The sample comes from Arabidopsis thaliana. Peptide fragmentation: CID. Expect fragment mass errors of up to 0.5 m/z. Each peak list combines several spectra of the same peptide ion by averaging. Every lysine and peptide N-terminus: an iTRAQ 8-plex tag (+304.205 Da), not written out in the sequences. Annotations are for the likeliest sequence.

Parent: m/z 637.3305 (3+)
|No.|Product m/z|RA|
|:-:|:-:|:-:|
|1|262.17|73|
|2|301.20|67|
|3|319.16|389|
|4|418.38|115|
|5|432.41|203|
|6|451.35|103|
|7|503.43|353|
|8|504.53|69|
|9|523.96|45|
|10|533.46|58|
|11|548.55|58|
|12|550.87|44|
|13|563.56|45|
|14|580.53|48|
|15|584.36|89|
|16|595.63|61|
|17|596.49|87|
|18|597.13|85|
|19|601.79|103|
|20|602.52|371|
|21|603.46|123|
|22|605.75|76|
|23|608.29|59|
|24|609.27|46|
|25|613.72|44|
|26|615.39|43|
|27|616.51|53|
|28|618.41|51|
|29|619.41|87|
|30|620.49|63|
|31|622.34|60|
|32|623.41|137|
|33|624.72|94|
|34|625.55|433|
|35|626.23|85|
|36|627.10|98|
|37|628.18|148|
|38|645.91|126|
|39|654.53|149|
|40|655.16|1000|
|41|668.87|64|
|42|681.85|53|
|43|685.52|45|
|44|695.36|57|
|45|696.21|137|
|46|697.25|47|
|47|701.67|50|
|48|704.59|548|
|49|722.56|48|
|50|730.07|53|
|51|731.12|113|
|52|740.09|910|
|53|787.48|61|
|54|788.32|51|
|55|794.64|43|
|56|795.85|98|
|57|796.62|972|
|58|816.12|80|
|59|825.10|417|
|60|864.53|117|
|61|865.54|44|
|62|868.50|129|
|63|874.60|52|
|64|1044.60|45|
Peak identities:
* 262.17 = y2
* 319.16 = y3
* 418.38 = b1
* 432.41 = y4
* 503.43 = y5
* 504.53 = y5 iso1
* 523.96 = y11²⁺
* 533.46 = b2
* 548.55 = b8²⁺
* 584.36 = y6-H2O
* 596.49 = b9-H2O²⁺
* 602.52 = y6
* 603.46 = y6 iso1
* 645.91 = b10-H2O²⁺
* 655.16 = b10²⁺
* 701.67 = y7
* 704.59 = b11²⁺
* 731.12 = b12-H2O²⁺
* 740.09 = b12²⁺
* 787.48 = b13-H2O²⁺
* 796.62 = b13²⁺
* 816.12 = b14-H2O²⁺
* 825.10 = b14²⁺
* 864.53 = b5
* 865.54 = b5 iso1
* 868.50 = b15²⁺
Hits:
#1 IDDSESGSNVVALGSR (confidence 99%)
Mods: only the fixed ones | Theoretical neutral mass: 1908.9696 Da | Share of listed intensity explained: 68% | Organism: Arabidopsis thaliana